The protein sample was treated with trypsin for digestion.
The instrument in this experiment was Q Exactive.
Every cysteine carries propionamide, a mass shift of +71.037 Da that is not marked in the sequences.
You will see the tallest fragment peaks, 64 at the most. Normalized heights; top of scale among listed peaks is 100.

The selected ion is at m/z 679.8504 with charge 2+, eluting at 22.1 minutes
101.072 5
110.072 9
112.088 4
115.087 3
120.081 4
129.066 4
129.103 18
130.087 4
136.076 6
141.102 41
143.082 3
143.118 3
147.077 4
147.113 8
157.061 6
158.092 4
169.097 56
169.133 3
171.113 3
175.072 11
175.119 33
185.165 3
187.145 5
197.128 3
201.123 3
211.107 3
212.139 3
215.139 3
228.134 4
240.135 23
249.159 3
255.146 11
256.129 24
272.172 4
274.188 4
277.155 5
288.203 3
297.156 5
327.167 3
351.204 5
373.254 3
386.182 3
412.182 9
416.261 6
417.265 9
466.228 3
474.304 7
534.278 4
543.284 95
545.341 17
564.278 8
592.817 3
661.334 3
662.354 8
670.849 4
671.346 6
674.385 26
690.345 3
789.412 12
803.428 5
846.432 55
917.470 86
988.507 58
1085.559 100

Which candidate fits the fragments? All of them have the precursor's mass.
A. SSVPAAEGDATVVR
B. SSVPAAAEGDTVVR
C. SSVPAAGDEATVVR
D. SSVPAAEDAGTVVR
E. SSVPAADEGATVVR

Candidate C. How many b and y ions match? 12 for A, 11 for B, 14 for C, 11 for D and 12 for E.

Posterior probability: 0.99
Annotation: 101.07 int AG-CO, 112.09 Imm-R-NH3, 115.09 int AA-CO, 129.07 int AG, 141.10 int PA-CO, 143.08 int AA, 147.08 a2, 157.06 b2-H2O, 158.09 y1-NH3, 169.10 int PA, 169.13 int VP-CO, 175.07 b2, 175.12 y1, 197.13 int VP, 201.12 int TV, 240.14 int PAA, 256.13 b3-H2O, 274.19 y2, 297.16 int PAAG, 373.25 y3, 412.18 int PAAGD, 474.30 y4, 534.28 y11-H2O²⁺, 543.28 y11²⁺, 545.34 y5, 592.82 y12²⁺, 670.85 precursor-H2O²⁺, 674.39 y6, 789.41 y7, 846.43 y8, 917.47 y9, 988.51 y10, 1085.56 y11